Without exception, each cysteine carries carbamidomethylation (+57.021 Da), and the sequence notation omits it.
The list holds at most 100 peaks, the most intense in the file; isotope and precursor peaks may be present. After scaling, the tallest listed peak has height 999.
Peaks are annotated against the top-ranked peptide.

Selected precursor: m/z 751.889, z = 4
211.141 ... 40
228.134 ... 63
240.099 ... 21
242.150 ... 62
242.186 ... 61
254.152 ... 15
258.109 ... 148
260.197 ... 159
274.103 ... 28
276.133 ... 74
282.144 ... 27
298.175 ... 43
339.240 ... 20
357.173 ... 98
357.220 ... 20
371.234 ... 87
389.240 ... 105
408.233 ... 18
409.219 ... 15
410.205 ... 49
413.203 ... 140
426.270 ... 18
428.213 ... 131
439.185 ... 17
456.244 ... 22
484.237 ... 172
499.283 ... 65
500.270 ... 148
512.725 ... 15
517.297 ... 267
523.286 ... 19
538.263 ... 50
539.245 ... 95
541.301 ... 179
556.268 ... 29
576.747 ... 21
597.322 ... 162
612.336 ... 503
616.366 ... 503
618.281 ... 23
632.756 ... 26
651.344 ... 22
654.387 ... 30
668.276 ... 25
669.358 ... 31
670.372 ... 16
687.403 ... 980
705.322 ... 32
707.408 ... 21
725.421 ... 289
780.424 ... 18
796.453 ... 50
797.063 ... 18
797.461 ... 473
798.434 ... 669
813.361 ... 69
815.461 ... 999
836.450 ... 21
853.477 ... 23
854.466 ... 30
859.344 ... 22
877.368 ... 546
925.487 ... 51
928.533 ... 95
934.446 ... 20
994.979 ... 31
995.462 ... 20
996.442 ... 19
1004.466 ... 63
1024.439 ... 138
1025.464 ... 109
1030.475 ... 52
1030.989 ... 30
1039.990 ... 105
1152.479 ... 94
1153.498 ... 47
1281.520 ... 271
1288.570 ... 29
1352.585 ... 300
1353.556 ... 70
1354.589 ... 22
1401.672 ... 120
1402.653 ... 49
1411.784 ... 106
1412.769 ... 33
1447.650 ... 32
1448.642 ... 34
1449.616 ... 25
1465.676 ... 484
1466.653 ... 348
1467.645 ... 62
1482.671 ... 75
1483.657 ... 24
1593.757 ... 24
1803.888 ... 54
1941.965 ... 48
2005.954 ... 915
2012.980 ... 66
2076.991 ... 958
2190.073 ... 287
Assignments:
y2 +IK	260.197
y3 +E	389.240
y4 +Q	517.297
y5 +V	616.366
y6 +A	687.403
y7 +Q	815.461
y7 2+	408.233
y8 +I	928.533
y13	1411.784
b2 +KL	242.186
b3 +D	357.220
b5 +M(+15.99)N	618.281
b6 +S	705.322
b8 +GD	877.368
b8 2+	439.185
b9 +F	1024.439
b9 2+	512.725
b10 +Q	1152.479
b10 2+	576.747
b11 +E	1281.520
b12 +A	1352.585
b13 +I	1465.676
b14 +K	1593.757
b16 +PI	1803.888
b18 +SD	2005.954
b19 +A	2076.991
b20 +I	2190.073
b22 3+ +QA	797.063
y3-H2O	371.234
y4-H2O	499.283
y4-NH3	500.270
y6-NH3	670.372
y7-H2O	797.461
y7-NH3	798.434
b8-H2O	859.344
b11-NH3 2+	632.756
b12-NH3 2+	668.276
b13-CH4SO	1401.672
b13-H2O	1447.650
b13-NH3	1448.642
b18-CH4SO	1941.965
b18-NH3 2+	994.979
b19-CH4SO	2012.980
b19-NH3 2+	1030.475
a9	996.442
int. VQ	228.134
int. QE-H2O	240.099
int. IQ	242.150
int. QE	258.109
int. SDA	274.103
int. FQ	276.133
int. PIS	298.175
int. IKP	339.240
int. PISD	413.203
int. KPIS	426.270
int. DAIQ	428.213
int. PISDA	484.237
int. PISDAI	597.322
Top candidate: KLDM(+15.99)NSGDFQEAIKPISDAIQAVQEIK - secure
PTMs: oxidation on M4
Molecular formula: C130H214N34O45S
Theoretical neutral mass: 3003.5223 Da
Species: Sordaria macrospora
Neutral mass: 3003.527 Da

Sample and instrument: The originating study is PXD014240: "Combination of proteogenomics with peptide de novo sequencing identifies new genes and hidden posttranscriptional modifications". Sample origin: Sordaria macrospora. Sample conditions: strain: R19027 (wild type); genotype: wild type; genome: PRJNA391581; material: mycelium; time: 7 days; medium: BMM liquid medium; method: trypsin digestion, pH 8. The digest was prepared with trypsin.